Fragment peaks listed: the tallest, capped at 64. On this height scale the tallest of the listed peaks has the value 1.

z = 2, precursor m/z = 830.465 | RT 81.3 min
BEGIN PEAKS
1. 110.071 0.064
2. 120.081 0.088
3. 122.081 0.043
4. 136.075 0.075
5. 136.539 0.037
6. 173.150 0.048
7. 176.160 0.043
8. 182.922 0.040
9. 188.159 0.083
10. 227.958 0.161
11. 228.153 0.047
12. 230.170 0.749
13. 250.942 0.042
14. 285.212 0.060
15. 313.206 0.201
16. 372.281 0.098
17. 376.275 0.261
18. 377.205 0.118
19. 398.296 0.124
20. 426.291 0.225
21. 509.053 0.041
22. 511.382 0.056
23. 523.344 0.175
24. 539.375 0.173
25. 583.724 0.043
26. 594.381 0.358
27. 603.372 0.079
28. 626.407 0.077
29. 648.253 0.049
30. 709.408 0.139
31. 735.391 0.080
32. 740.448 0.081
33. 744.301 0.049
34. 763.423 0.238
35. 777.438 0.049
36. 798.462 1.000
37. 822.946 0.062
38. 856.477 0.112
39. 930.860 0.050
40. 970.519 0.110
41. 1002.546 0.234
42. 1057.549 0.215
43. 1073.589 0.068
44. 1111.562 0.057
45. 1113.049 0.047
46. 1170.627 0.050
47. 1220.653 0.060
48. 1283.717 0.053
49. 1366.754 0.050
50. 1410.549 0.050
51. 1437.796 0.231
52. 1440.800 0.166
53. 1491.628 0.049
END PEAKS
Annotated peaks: 376.275: y1 +K[TMT6plex], 523.344: y2 +F, 594.381: y3 +A, 709.408: y4 +D, 856.477: y5 +F, 970.519: y6 +N, 1057.549: y7 +S, 1170.627: y8 +L, 1283.717: y9 +L, 377.205: b1 +[TMT6plex]-M[Oxidation], 603.372: b3 +LL, 426.291: b2-CH4SO, 539.375: b3-CH4SO, 626.407: b4-CH4SO, 740.448: b5-CH4SO, 1002.546: b7-CH4SO, 1073.589: b8-CH4SO, 1220.653: b9-CH4SO, 798.462: p-CH4SO++, 120.081: imm F, 230.170: whole tag
ID: [TMT6plex]-M[Oxidation]LLSNFDAFK[TMT6plex] [0.99]
Modifications: a TMT 6/10/11-plex tag on the N-terminus, oxidation on M1 and a TMT 6/10/11-plex tag on K10; Elemental formula: C71[13C]8H124N14[15N]2O20S; Calculated mass: 1658.9108 Da; Intensity explained: 64%; Bonds covered: 9 of 9; Taxon: Drosophila melanogaster

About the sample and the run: Organism(s): Drosophila melanogaster. The sample: material: embryos; time: 18-24 h after egg laying; extract: anti-HA immunoprecipitation; mixed conditions: BRWD3-HA IP and Oregon-R control IP, 3 replicates each. Proteins were digested with trypsin. Spectra were acquired by HCD fragmentation; the instrument was Orbitrap Fusion.